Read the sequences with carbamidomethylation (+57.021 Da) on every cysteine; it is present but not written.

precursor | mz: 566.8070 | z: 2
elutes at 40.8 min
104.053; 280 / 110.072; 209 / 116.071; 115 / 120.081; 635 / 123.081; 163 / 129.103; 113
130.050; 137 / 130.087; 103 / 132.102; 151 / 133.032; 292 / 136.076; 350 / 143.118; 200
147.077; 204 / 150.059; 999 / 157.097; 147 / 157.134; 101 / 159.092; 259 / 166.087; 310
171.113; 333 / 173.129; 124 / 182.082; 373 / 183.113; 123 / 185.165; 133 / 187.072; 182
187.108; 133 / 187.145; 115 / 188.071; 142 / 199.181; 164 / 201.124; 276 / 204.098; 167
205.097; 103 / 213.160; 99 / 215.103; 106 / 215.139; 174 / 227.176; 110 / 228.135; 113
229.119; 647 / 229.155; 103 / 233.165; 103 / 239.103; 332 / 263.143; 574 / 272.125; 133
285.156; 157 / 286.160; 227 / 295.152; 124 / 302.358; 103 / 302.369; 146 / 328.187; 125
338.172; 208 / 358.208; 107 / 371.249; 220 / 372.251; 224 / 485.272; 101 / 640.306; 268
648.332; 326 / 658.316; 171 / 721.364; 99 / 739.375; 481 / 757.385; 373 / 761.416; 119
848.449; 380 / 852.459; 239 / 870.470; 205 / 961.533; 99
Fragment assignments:
m/z 150.059: y1 +M
m/z 263.143: y2 +I
m/z 658.316: b9
m/z 757.385: b10 +V
m/z 870.470: b11 +I
m/z 640.306: b9-H2O
m/z 739.375: b10-H2O
m/z 852.459: b11-H2O
m/z 228.135: internal GLG
m/z 104.053: M immonium
Candidate peptides: {"AGSGLGSGAVIIM": "85%"}
Molecular formula: C48H85N13O16S
Monoisotopic mass: 1131.5958 Da
Share of listed intensity explained: 26%
Cleavages seen: 4 of 12
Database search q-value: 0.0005
Stretches of unproven order: A1-A9

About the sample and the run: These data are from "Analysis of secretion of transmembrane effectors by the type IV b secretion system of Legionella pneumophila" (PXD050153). This one is from Legionella pneumophila. The digesting enzyme was trypsin. Fragmentation by HCD; spectra measured on Q Exactive.